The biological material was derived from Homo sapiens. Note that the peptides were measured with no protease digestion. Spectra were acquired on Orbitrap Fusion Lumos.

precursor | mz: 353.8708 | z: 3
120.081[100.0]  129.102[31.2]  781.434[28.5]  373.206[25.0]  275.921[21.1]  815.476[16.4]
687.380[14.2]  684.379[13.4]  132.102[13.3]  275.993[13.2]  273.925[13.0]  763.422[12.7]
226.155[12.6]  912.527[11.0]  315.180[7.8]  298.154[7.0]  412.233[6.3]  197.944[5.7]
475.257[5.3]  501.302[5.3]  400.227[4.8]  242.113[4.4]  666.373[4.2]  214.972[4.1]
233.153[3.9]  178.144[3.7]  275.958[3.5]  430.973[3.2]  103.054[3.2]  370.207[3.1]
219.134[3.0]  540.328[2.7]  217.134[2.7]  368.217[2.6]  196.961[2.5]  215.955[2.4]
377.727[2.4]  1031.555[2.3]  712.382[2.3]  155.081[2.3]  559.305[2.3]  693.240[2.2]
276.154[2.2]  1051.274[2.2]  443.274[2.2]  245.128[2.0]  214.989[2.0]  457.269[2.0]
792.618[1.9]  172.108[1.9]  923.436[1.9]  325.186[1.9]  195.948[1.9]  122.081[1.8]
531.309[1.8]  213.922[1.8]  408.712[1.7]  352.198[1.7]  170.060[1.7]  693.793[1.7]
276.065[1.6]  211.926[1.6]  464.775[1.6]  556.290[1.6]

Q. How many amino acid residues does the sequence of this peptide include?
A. 9 amino acid residues.

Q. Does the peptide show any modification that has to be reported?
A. No modifications to list.

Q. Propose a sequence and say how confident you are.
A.
  FPKWKPGSL, probability 99%

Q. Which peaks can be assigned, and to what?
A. imm F (120.081); y4 (373.206); y7 (815.476); y6 (687.380); y1 (132.102); PK internal (226.155); y8 (912.527); KW internal (315.180); b7-H2O++ (412.233); y5 (501.302); PGS internal (242.113); KPGS internal (370.207); y2 (219.134); PKWK internal (540.328); a2 (217.134); PG internal (155.081); b4 (559.305); y3 (276.154); KWK internal (443.274); b2 (245.128); a4 (531.309)